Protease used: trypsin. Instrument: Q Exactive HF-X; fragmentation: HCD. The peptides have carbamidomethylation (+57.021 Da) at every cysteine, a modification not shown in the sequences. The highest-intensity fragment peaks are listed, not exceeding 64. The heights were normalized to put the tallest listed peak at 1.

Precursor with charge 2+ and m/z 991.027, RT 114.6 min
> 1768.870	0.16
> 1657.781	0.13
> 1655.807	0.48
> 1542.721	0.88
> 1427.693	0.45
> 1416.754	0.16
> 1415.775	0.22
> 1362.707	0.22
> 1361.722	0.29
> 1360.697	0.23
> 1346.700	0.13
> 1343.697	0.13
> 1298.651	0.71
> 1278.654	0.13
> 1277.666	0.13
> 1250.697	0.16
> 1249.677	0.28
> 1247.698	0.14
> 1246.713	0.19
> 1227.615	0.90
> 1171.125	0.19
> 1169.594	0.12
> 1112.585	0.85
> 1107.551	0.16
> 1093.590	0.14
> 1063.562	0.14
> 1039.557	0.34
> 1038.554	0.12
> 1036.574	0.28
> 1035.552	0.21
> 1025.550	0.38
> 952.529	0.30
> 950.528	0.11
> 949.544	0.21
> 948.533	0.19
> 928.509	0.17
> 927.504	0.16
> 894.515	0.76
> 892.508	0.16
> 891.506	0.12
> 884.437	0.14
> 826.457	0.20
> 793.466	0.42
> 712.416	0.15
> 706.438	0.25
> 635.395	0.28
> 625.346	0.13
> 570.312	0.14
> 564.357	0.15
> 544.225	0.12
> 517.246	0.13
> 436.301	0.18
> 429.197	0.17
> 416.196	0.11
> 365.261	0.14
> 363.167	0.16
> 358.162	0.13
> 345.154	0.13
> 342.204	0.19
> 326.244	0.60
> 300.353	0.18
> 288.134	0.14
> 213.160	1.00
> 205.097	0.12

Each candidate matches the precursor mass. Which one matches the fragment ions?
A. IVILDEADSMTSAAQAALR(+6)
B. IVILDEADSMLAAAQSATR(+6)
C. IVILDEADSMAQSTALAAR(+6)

A, that is, IVILDEADSMTSAAQAALR(+6). Matching the b and y ions to the spectrum gives 16 for A, 11 for B and 12 for C.

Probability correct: 0.99
Interpreted peaks: 213.160 [b2]; 326.244 [b3]; 342.204 [ILD internal]; 358.162 [LDE internal]; 365.261 [y3]; 429.197 [LDEA internal]; 436.301 [y4]; 564.357 [y5]; 635.395 [y6]; 706.438 [y7]; 793.466 [y8]; 894.515 [y9]; 1025.550 [y10]; 1112.585 [y11]; 1227.615 [y12]; 1298.651 [y13]; 1427.693 [y14]; 1542.721 [y15]; 1655.807 [y16]